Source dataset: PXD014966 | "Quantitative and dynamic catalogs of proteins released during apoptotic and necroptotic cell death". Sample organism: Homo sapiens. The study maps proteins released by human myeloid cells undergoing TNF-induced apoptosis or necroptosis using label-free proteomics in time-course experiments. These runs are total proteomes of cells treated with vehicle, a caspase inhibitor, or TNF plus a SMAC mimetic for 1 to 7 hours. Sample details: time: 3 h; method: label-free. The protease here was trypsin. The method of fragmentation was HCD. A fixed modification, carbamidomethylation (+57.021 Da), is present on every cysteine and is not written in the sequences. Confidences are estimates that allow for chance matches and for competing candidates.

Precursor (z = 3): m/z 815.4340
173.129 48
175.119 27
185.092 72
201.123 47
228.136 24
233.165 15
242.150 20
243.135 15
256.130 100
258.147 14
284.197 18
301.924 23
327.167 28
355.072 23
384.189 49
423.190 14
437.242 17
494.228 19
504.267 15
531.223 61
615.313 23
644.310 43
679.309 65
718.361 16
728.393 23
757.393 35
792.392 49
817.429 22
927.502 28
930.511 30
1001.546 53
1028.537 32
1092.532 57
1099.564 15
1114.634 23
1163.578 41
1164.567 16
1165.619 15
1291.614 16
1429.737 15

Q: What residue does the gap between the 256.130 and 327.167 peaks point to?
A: The match is alanine (A): gap 71.037, residue mass 71.037.

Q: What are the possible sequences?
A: [Acetyl]-AAAAGM[Oxidation]LLLGLLQAGGSVLGQAM[Oxidation]EK, secure

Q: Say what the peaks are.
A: b3 256.130, b2 185.092, y6 679.309, b6 531.223, y11 1092.532, b5 384.189, y7 792.392, b7 644.310, y12 1163.578, b8 757.393, y11-CH4SO 1028.537, b4 327.167, b10 927.502, a3 228.136, y7-CH4SO 728.393, y6-CH4SO 615.313, int(LQ) 242.150, y4 494.228, int(LLG) 284.197, y3 423.190, y2-H2O 258.147

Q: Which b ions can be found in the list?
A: b2, b3, b4, b5, b6, b7, b8 and b10.

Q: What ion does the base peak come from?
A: m/z 256.130 is labelled b3, which refers to the first 3 residues (AAA), charge 1+.

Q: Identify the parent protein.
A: Lanosterol 14-alpha demethylase (CYP51A1, Q16850), residues 2 to 26.